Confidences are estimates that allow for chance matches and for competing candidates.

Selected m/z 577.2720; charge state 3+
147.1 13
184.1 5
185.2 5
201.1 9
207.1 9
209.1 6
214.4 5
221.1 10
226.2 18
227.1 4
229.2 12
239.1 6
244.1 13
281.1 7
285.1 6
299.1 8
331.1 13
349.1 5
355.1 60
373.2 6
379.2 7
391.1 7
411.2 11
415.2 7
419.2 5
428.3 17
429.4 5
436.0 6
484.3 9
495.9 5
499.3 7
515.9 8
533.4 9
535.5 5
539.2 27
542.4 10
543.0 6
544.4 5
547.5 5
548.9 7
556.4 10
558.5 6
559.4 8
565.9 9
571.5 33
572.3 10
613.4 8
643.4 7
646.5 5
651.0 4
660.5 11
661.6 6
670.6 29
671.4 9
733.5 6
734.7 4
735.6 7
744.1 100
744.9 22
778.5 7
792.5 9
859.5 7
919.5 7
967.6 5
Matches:
- DKFNEEEGVRDTYK (confidence 99%)
Formula: C74H112N20O28
Intensity explained: 42%
Backbone bonds with an ion: 8 of 13
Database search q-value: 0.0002
From protein: DUF4340 domain-containing protein (Ccel_0298, B8I5A5)
Observed mass: 1728.794 Da
Peak labels:
147.1 13 y1
184.1 5 n/a
185.2 5 n/a
201.1 9 n/a
207.1 9 n/a
209.1 6 n/a
214.4 5 n/a
221.1 10 n/a
226.2 18 b2-H2O
227.1 4 n/a
229.2 12 n/a
239.1 6 n/a
244.1 13 b2
281.1 7 n/a
285.1 6 n/a
299.1 8 n/a
331.1 13 n/a
349.1 5 n/a
355.1 60 n/a
373.2 6 n/a
379.2 7 n/a
391.1 7 b3
411.2 11 y3
415.2 7 n/a
419.2 5 n/a
428.3 17 n/a
429.4 5 n/a
436.0 6 n/a
484.3 9 y8 2+
495.9 5 n/a
499.3 7 n/a
515.9 8 n/a
533.4 9 n/a
535.5 5 n/a
539.2 27 y13 3+
542.4 10 n/a
543.0 6 n/a
544.4 5 n/a
547.5 5 n/a
548.9 7 y9 2+
556.4 10 n/a
558.5 6 n/a
559.4 8 n/a
565.9 9 n/a
571.5 33 parent-H2O 3+
572.3 10 n/a
613.4 8 y10 2+
643.4 7 n/a
646.5 5 n/a
651.0 4 n/a
660.5 11 b11 2+
661.6 6 n/a
670.6 29 y11 2+
671.4 9 n/a
733.5 6 n/a
734.7 4 n/a
735.6 7 n/a
744.1 100 y12 2+
744.9 22 n/a
778.5 7 n/a
792.5 9 b13 2+
859.5 7 n/a
919.5 7 n/a
967.6 5 y8

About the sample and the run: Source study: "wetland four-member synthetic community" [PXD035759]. Recorded for this sample: organism: Ruminiclostridium cellulolyticum + Desulfovibrio vulgaris + Methanospirillum hungatei + Methanosaeta concilii; strain: H10 + Hildenborough + JF-1 + GP6; material: cells (quad-culture cell pellet); medium: modified VM medium with 10 g/L cellulose. Enzyme used for proteolysis: trypsin. Recorded with HCD fragmentation (instrument: LTQ Orbitrap Elite). Low-resolution MS/MS; allow 0.5 m/z on fragment masses.